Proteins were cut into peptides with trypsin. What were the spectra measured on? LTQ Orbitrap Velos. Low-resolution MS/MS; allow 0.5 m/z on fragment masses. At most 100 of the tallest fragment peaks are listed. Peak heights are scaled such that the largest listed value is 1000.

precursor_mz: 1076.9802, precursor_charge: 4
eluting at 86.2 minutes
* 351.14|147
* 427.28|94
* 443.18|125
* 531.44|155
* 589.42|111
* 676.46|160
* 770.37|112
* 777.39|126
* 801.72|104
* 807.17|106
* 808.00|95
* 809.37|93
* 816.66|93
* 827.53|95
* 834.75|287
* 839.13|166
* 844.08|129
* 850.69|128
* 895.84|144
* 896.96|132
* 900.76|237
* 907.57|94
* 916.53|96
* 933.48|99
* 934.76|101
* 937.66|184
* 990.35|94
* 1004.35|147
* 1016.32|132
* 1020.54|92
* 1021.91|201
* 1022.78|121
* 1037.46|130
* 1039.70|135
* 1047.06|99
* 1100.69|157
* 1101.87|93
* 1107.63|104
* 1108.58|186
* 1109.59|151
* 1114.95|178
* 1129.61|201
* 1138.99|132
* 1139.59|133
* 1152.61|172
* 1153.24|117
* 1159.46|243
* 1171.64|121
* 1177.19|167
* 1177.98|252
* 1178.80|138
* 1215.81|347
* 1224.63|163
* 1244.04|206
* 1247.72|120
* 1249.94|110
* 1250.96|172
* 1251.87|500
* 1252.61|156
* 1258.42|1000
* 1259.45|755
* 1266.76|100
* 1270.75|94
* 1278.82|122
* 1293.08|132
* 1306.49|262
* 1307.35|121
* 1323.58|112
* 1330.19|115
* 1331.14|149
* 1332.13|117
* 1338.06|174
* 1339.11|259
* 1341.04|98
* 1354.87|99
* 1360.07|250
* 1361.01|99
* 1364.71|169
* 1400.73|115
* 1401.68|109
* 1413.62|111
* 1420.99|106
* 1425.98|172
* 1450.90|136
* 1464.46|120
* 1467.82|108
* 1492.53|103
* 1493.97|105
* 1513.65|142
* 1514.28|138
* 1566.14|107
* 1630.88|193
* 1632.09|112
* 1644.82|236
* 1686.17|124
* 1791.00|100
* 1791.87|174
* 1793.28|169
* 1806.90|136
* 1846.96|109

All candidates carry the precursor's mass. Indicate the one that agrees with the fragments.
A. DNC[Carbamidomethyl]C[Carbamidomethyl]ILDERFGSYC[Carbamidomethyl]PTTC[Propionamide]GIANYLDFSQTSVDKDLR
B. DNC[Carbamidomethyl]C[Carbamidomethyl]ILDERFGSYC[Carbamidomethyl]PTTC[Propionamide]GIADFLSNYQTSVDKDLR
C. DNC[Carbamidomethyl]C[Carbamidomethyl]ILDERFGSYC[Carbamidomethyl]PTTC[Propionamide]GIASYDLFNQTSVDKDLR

B: DNC[Carbamidomethyl]C[Carbamidomethyl]ILDERFGSYC[Carbamidomethyl]PTTC[Propionamide]GIADFLSNYQTSVDKDLR.

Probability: 0.85
Ion assignments: 531.44 = y(4), 1020.54 = b(8), 1021.91 = y(18)^2, 1159.46 = y(20)^2, 1258.42 = y(22)^2, 1323.58 = b(10), 1425.98 = y(12), 1467.82 = b(12), 1630.88 = b(13), 1686.17 = y(14), 1791.00 = b(14)